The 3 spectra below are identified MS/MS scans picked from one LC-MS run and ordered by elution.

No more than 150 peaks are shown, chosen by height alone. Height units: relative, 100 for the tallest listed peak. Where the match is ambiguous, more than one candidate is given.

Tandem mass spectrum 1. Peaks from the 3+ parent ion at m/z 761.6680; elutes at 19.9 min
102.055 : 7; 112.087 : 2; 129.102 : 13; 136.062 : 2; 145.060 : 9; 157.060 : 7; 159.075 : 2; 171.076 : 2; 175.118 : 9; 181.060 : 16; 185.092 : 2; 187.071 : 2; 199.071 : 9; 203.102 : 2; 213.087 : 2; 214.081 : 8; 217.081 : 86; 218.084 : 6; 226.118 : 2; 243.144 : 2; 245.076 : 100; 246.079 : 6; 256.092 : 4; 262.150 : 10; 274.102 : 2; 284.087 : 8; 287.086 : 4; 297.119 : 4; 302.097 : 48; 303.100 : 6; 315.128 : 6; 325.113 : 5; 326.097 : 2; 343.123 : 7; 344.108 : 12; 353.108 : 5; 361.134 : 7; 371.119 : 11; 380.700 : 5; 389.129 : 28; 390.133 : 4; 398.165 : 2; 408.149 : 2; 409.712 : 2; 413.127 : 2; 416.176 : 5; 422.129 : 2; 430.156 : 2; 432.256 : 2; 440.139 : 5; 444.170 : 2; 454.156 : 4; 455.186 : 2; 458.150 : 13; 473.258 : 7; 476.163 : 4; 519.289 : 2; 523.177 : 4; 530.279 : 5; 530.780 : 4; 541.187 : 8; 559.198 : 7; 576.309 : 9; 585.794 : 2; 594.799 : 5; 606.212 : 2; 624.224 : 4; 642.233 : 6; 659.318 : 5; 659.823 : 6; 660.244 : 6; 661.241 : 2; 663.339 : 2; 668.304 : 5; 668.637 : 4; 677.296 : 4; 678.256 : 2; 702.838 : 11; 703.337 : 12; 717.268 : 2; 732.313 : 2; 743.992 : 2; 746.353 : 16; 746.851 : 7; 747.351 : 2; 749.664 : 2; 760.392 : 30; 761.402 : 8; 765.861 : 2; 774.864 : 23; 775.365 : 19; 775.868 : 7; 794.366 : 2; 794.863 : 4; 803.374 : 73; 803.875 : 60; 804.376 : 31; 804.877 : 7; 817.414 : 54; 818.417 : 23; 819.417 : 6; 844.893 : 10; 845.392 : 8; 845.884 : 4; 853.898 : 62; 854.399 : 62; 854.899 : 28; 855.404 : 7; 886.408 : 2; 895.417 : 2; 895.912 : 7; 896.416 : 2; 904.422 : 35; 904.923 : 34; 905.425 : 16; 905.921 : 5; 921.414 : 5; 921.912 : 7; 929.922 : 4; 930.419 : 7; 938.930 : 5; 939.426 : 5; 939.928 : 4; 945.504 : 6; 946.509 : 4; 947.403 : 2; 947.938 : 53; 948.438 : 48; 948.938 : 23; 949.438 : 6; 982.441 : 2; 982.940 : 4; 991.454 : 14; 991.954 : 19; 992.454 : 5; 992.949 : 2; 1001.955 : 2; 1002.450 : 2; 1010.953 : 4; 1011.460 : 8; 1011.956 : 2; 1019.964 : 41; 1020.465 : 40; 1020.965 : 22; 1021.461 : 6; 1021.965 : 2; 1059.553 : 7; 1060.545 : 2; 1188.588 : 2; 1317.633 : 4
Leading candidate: DEGSSTTGGSSEENKGPSGSAVSR 0.99
Modified residues: none
Elemental formula: C87H143N29O43
Protein match: DNA ligase 3 (LIG3, P49916)
Taxon: Homo sapiens
Measured neutral mass: 2281.982 Da
Peak assignments: 175.12 y1, 262.15 y2, 432.26 y4, 519.29 y5, 576.31 y6, 663.34 y7, 380.70 y8(2+), 817.41 y9, 945.50 y10, 473.26 y10(2+), 1059.55 y11, 530.28 y11(2+), 1188.59 y12, 594.80 y12(2+), 1317.63 y13, 659.32 y13(2+), 702.84 y14(2+), 746.35 y15(2+), 774.86 y16(2+), 803.37 y17(2+), 853.90 y18(2+), 904.42 y19(2+), 947.94 y20(2+), 991.45 y21(2+), 1019.96 y22(2+), 245.08 b2, 302.10 b3, 389.13 b4, 476.16 b5, 678.26 b7, 585.79 y12-H2O(2+), 765.86 y16-H2O(2+), 794.37 y17-H2O(2+), 794.86 y17-NH3(2+), 844.89 y18-H2O(2+), 895.42 y19-H2O(2+), 895.91 y19-NH3(2+), 938.93 y20-H2O(2+), 982.44 y21-H2O(2+), 982.94 y21-NH3(2+), 1010.95 y22-H2O(2+), 1011.46 y22-NH3(2+), 284.09 b3-H2O, 371.12 b4-H2O, 458.15 b5-H2O, 559.20 b6-H2O, 660.24 b7-H2O, 717.27 b8-H2O, 217.08 a2, 274.10 a3, 361.13 a4, 145.06 internal GS, 159.08 internal TG, 185.09 internal PS, 187.07 internal EG, 203.10 internal TT, 243.14 internal NK, 102.06 E immonium, 112.09 R-NH3 immonium, 218.08 a2 13C, 246.08 b2 13C, 303.10 b3 13C, 390.13 b4 13C, 530.78 y11(2+) 13C, 659.82 y13(2+) 13C, 703.34 y14(2+) 13C, 746.85 y15(2+) 13C, 747.35 y15(2+) 13C2, 775.37 y16(2+) 13C, 775.87 y16(2+) 13C2, 803.88 y17(2+) 13C, 804.38 y17(2+) 13C2, 804.88 y17(2+) 13C3, 818.42 y9 13C, 819.42 y9 13C2, 845.39 y18-H2O(2+) 13C, 854.40 y18(2+) 13C, 854.90 y18(2+) 13C2, 855.40 y18(2+) 13C3, 896.42 y19-NH3(2+) 13C, 904.92 y19(2+) 13C, 905.43 y19(2+) 13C2, 905.92 y19(2+) 13C3, 939.43 y20-H2O(2+) 13C, 939.93 y20-H2O(2+) 13C2, 946.51 y10 13C, 948.44 y20(2+) 13C, 948.94 y20(2+) 13C2, 949.44 y20(2+) 13C3, 991.95 y21(2+) 13C, 992.45 y21(2+) 13C2, 992.95 y21(2+) 13C3, 1011.96 y22-NH3(2+) 13C, 1020.47 y22(2+) 13C, 1020.97 y22(2+) 13C2, 1021.46 y22(2+) 13C3

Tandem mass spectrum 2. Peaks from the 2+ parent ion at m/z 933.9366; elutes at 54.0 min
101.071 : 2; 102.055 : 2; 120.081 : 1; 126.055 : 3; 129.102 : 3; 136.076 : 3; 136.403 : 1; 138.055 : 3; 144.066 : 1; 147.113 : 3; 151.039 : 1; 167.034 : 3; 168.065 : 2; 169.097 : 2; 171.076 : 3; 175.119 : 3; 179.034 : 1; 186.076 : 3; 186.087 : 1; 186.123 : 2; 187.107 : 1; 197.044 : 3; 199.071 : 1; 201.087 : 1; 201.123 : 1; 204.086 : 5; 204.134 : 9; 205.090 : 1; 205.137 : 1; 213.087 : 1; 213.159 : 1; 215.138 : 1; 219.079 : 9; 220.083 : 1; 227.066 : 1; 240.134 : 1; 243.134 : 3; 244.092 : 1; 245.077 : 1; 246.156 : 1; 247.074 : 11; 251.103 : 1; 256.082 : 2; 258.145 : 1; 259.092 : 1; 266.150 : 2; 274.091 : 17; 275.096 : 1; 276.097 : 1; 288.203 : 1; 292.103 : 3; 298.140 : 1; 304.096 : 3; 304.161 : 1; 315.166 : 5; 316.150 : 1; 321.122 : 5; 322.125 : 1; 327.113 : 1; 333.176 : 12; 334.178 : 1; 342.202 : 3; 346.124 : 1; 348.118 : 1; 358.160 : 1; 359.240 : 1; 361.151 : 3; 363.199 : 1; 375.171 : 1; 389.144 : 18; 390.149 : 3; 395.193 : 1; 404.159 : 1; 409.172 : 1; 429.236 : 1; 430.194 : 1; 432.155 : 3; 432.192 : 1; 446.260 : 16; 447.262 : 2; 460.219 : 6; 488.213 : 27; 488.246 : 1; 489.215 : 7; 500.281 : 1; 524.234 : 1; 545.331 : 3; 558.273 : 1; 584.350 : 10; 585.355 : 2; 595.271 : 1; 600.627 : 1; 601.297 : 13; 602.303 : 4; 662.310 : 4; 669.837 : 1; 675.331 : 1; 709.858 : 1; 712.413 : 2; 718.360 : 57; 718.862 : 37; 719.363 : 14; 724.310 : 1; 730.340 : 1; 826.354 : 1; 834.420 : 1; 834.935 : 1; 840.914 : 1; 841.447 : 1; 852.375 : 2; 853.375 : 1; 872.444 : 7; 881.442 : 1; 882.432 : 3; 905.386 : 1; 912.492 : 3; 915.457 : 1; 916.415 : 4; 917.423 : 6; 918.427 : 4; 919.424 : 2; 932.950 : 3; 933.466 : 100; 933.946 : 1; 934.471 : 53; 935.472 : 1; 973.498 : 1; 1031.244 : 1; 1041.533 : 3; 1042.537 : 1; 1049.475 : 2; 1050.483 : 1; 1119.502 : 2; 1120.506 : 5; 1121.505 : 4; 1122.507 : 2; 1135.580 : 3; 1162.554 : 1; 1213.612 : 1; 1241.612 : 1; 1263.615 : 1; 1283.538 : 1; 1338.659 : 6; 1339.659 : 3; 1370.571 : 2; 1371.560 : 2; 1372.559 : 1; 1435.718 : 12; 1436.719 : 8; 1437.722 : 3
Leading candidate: DMGQPPAEEAEQPGALAR 0.99
Modified residues: none
Elemental formula: C77H123N23O29S
Protein match: Peptidyl-prolyl cis-trans isomerase FKBP8 (FKBP8, Q14318)
Taxon: Homo sapiens
Measured neutral mass: 1865.859 Da
Peak assignments: 175.12 y1, 246.16 y2, 359.24 y3, 584.35 y6, 712.41 y7, 841.45 y8, 912.49 y9, 1041.53 y10, 1241.61 y12, 1338.66 y13, 669.84 y13(2+), 1435.72 y14, 718.36 y14(2+), 247.07 b2, 304.10 b3, 432.16 b4, 709.86 y14-NH3(2+), 219.08 a2, 404.16 a4, 266.15 internal PPA, 298.14 internal PAE, 395.19 internal PPAE, 524.23 internal PPAEE, 595.27 internal PPAEEA, 101.07 Q immonium, 102.06 E immonium, 220.08 a2 13C, 585.36 y6 13C, 718.86 y14(2+) 13C, 719.36 y14(2+) 13C2, 1042.54 y10 13C, 1339.66 y13 13C, 1436.72 y14 13C, 1437.72 y14 13C2

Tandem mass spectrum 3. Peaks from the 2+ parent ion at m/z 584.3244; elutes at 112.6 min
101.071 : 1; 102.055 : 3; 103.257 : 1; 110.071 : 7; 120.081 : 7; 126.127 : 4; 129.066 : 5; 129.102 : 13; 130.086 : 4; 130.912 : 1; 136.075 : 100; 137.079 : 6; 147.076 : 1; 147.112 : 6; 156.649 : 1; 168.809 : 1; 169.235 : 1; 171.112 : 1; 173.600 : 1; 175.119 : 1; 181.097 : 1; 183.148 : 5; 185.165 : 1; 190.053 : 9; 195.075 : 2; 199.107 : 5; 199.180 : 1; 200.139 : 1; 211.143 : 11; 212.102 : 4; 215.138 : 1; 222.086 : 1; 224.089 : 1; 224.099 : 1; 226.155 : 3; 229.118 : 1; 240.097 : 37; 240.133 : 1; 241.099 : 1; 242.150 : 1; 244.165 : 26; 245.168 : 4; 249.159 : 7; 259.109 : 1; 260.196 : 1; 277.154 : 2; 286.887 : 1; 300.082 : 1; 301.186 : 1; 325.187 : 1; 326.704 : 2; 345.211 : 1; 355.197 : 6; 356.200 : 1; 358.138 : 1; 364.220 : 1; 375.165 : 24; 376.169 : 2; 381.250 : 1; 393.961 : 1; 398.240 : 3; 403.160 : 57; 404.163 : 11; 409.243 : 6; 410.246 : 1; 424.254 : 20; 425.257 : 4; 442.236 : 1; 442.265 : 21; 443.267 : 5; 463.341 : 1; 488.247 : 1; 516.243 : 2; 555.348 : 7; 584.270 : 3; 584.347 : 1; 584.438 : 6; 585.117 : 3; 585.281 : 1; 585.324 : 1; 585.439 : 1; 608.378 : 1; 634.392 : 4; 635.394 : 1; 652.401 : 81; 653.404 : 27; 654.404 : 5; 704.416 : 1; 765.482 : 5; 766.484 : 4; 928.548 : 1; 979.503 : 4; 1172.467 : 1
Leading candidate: [Gln->pyro-Glu]-QQYLPLPTPK 0.99
Modified residues: cyclisation to pyroglutamate on the N-terminus
Elemental formula: C56H86N12O15
Protein match: Heat shock 70 kDa protein 13 (HSPA13, P48723)
Taxon: Homo sapiens
Measured neutral mass: 1166.634 Da
Peak assignments: 147.11 y1, 244.17 y2, 345.21 y3, 442.27 y4, 555.35 y5, 652.40 y6, 326.70 y6(2+), 765.48 y7, 928.55 y8, 240.10 b2, 403.16 b3, 516.24 b4, 129.10 y1-H2O, 130.09 y1-NH3, 226.16 y2-H2O, 424.25 y4-H2O, 634.39 y6-H2O, 222.09 b2-H2O, 212.10 a2, 375.17 a3, 488.25 a4, 171.11 internal PT-CO, 181.10 internal PT-H2O, 183.15 internal LP-CO, 199.11 internal PT, 211.14 internal LP, 249.16 internal YL-CO, 277.15 internal YL, 409.24 internal PLPT, 101.07 Q immonium, 136.08 Y immonium, 137.08 Y immonium 13C, 241.10 b2 13C, 245.17 y2 13C, 376.17 a3 13C, 404.16 b3 13C, 410.25 internal PLPT 13C, 425.26 y4-H2O 13C, 443.27 y4 13C, 635.39 y6-H2O 13C, 653.40 y6 13C, 654.40 y6 13C2, 766.48 y7 13C

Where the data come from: Species: Homo sapiens. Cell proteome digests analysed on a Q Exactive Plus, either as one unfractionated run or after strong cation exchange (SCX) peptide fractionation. Conditions of this sample: method: strong cation exchange fractionation; extract: strong cation exchange peptide fraction; fraction: SCX fraction 2. The data were collected using HCD fragmentation.